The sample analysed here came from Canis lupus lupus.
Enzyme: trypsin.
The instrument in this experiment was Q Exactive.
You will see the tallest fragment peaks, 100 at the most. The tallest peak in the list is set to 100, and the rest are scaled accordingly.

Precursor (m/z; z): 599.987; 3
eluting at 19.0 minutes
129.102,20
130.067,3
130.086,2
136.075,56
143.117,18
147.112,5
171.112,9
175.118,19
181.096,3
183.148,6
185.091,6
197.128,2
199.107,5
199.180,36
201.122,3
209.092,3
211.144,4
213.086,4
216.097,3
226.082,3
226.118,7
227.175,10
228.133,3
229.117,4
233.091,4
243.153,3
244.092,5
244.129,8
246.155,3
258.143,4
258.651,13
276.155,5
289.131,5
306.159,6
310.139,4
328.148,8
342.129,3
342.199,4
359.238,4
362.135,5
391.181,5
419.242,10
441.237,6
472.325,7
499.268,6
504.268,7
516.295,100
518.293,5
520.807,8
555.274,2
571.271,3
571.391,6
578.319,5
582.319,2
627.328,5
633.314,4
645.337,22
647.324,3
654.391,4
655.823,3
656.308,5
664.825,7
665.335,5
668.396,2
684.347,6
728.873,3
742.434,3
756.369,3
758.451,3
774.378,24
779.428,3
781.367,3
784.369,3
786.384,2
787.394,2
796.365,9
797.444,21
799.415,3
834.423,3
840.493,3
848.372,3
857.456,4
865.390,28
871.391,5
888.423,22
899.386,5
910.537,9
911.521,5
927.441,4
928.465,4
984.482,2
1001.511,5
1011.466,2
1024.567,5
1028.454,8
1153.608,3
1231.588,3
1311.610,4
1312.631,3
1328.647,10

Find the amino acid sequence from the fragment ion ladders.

Neutral precursor mass: 1796.939 Da, from m/z 599.987 at charge 3+.

The y series goes from the C-terminus, and its starting value is water plus a proton (19.018):
y1 175.118: +156.100 = R
y2 306.159: +131.041 = M
y3 419.242: +113.083 = L/I
y4 516.295: +97.053 = P
y5 645.337: +129.042 = E
y6 774.378: +129.041 = E
y7 888.423: +114.045 = N
y8 1001.511: +113.088 = L/I
y10 1231.588: +230.077 = a gap that may be E + T (this step gives no order)
y11 1328.647: +97.059 = P
Gap from the last y ion to MH+: 469.30 = residues left unassigned

b series (read from the N-terminus; start 1.007, a proton):
b2 227.175: +226.168 = possibly L/I + L/I
b3 342.199: +115.024 = D
b? 668.396: +326.197 = residues left unassigned
b? 797.444: +129.048 = E
b? 1024.567: +227.123 = a gap that may be A + R, or L/I + N, or Q + V (this step gives no order)
b? 1153.608: +129.041 = E

The complement of y 1328.647 lies 128.11 from b 342.199: K
The complement of y 1231.588 lies 101.03 from b 668.396: T

The steps fix [gap 226.168]DKPTELNEEPLMR, where a mass stands for residues that they leave open. Mass does not tell L from I, so L stands for either.

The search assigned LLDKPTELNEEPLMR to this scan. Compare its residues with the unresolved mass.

The gap of 226.168 is LL, calculated 226.168.
Peptide mass: 1796.934 Da (calculated).

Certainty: very strong
Marked peaks: [(171.112, "PT-CO internal"), (175.118, "y1+"), (181.096, "PT-H2O internal"), (183.148, "PL-CO internal"), (199.107, "PT internal"), (199.180, "a2+"), (201.122, "LD-CO internal"), (211.144, "PL internal"), (216.097, "NE-CO internal"), (226.082, "NE-H2O internal"), (227.175, "b2+"), (228.133, "LN internal"), (229.117, "LD internal"), (244.092, "NE internal"), (244.129, "DK internal"), (258.651, "y4++"), (289.131, "y2-NH3+"), (306.159, "y2+"), (310.139, "PTE-H2O internal"), (328.148, "PTE internal"), (342.199, "b3+"), (419.242, "y3+"), (499.268, "y4-NH3+"), (504.268, "b9-NH3++"), (516.295, "y4+"), (555.274, "PTELN internal"), (627.328, "y5-H2O+"), (633.314, "b11-NH3++"), (645.337, "y5+"), (655.823, "y11-H2O++"), (656.308, "y11-NH3++"), (664.825, "y11++"), (668.396, "b6+"), (728.873, "y12++"), (756.369, "y6-H2O+"), (774.378, "y6+"), (779.428, "b7-H2O+"), (786.384, "y13++"), (797.444, "b7+"), (834.423, "y14-NH3++"), (871.391, "y7-NH3+"), (888.423, "y7+"), (984.482, "y8-NH3+"), (1001.511, "y8+"), (1024.567, "b9+"), (1153.608, "b10+"), (1231.588, "y10+"), (1311.610, "y11-NH3+"), (1328.647, "y11+")]